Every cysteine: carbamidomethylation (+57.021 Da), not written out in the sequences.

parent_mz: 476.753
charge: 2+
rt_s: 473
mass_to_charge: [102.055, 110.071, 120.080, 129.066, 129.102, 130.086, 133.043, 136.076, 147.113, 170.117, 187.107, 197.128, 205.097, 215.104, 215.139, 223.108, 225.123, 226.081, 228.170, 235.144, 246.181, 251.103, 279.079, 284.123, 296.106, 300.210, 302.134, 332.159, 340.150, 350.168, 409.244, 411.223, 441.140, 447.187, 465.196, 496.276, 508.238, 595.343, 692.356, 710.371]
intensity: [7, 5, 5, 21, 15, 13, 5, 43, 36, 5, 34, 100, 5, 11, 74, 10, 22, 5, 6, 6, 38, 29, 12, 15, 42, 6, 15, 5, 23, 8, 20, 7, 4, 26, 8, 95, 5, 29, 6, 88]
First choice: EIDVSYVK (99%)
PTMs: none
Calculated monoisotopic mass: 951.4913 Da
Stretches of unproven order: E1-I2
Ions assigned:
102.06  a1
129.10  y1-H2O
130.09  y1-NH3
136.08  imm. Y
147.11  y1
187.11  internal VS
215.10  internal DV
215.14  a2
223.11  internal SY-CO
225.12  b2-H2O
228.17  y2-H2O
246.18  y2
251.10  internal SY
284.12  internal DVS-H2O
302.13  internal DVS
332.16  internal VSY-H2O
340.15  b3-H2O
350.17  internal VSY
409.24  y3
465.20  internal DVSY
496.28  y4
595.34  y5
692.36  y6-H2O
710.37  y6

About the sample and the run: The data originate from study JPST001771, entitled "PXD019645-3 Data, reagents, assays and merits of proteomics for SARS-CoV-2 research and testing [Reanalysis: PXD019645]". The sample: material: cells. Cleaved with trypsin. The spectra were recorded on Orbitrap Fusion Lumos.